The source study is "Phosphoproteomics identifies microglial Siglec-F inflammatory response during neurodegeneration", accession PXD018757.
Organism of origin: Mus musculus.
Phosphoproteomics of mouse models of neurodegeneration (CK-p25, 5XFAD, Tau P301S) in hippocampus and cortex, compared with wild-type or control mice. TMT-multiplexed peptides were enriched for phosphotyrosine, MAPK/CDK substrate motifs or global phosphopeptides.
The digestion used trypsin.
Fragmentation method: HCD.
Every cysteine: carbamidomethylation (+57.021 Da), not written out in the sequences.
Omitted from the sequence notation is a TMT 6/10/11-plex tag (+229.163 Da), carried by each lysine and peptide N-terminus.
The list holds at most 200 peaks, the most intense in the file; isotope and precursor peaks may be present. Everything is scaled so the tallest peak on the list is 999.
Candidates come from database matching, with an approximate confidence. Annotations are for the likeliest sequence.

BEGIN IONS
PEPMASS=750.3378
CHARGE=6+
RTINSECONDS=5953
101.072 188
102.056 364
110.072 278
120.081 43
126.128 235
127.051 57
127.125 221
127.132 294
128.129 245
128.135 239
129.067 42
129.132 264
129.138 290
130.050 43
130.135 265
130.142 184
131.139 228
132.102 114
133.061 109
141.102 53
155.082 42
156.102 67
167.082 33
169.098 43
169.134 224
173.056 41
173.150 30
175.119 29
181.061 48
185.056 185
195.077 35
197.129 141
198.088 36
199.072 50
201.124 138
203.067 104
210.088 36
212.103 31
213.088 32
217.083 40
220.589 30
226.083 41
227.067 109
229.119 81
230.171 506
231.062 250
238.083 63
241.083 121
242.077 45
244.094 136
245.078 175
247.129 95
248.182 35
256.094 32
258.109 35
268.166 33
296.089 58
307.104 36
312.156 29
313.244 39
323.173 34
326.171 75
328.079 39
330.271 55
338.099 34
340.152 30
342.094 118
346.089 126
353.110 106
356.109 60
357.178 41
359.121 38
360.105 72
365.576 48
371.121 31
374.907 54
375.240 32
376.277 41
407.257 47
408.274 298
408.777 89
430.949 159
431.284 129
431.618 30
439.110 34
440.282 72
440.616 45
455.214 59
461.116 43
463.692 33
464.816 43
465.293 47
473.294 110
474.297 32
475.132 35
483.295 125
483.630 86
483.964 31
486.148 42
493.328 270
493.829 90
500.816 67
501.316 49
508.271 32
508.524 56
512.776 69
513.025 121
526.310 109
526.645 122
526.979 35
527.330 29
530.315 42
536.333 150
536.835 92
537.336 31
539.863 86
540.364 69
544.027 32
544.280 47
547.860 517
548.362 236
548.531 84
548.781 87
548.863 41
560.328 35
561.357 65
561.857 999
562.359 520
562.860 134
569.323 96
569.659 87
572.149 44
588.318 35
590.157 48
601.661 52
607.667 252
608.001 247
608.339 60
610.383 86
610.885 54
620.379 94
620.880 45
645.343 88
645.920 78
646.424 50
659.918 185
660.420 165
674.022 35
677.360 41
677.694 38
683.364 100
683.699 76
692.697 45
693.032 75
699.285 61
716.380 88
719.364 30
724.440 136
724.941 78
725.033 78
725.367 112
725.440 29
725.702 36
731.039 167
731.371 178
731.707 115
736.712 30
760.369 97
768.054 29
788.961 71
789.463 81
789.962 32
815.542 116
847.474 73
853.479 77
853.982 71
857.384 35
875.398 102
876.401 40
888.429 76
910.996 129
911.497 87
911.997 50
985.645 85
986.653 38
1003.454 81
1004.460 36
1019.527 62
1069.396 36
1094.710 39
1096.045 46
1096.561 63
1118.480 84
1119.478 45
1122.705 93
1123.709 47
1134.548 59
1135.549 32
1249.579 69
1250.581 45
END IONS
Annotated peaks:
- 101.072: immonium Q
- 102.056: immonium E
- 110.072: immonium H
- 126.128: tag reporter
- 127.125: tag reporter
- 127.132: tag reporter
- 128.129: tag reporter
- 128.135: tag reporter
- 129.132: tag reporter
- 129.138: tag reporter
- 130.135: tag reporter
- 130.142: tag reporter
- 131.139: tag reporter
- 132.102: y1
- 229.119: y2-H2O
- 230.171: whole tag
- 247.129: y2
- 326.171: int. PVE
- 342.094: int. EDD-H2O
- 346.089: int. DDD
- 357.178: y3-H2O
- 359.121: int. DQD
- 360.105: int. EDD
- 374.907: b6^3
- 375.240: b6^3 M+1
- 407.257: b7^3
- 408.274: b3^2
- 408.777: b3^2 M+1
- 440.282: b8^3
- 440.616: b8^3 M+1
- 455.214: int. PVEE
- 461.116: int. DDDD
- 464.816: b4^2
- 475.132: int. EDDD
- 483.295: b9^3
- 483.630: b9^3 M+1
- 483.964: b9^3 M+2
- 493.328: b5^2
- 493.829: b5^2 M+1
- 526.310: b10^3
- 526.645: b10^3 M+1
- 526.979: b10^3 M+2
- 530.315: int. GDK
- 561.857: b6^2
- 562.359: b6^2 M+1
- 562.860: b6^2 M+2
- 569.323: b11^3
- 569.659: b11^3 M+1
- 588.318: int. DKD
- 607.667: b12^3
- 608.001: b12^3 M+1
- 608.339: b12^3 M+2
- 610.383: b7^2
- 610.885: b7^2 M+1
- 645.343: int. DGDK
- 659.918: b8^2
- 660.420: b8^2 M+1
- 699.285: int. PVEEED
- 716.380: int. DKDQ
- 724.440: b9^2
- 724.941: b9^2 M+1
- 725.440: b9^2 M+2
- 788.961: b10^2
- 789.463: b10^2 M+1
- 789.962: b10^2 M+2
- 815.542: b3
- 847.474: y5
- 853.479: b11^2
- 853.982: b11^2 M+1
- 910.996: b12^2
- 911.497: b12^2 M+1
- 911.997: b12^2 M+2
- 985.645: b5
- 986.653: b5 M+1
- 1019.527: y7
- 1094.710: a6
- 1096.045: b16-H3PO4^2
- 1122.705: b6
- 1123.709: b6 M+1
- 1134.548: y8
- 1135.549: y8 M+1
- 1249.579: y9
- 1250.581: y9 M+1
First choice: LKDLGHPVEEEDES[+79.9663]GDQEDDDDEIDDGDKDQDI (near certain)
Elemental formula: C173[13C]12H286N42[15N]3O82P; Monoisotopic mass: 4495.9644 Da; Error: +4.2 ppm; Share of listed intensity explained: 57%; Bond coverage: 16 of 32; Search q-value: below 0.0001; Protein: General vesicular transport factor p115 (Uso1, Q9Z1Z0); Neutral mass: 4495.983 Da; Order not shown by the fragments: L1-D3, E13-I24, G27-D28, K29-Q31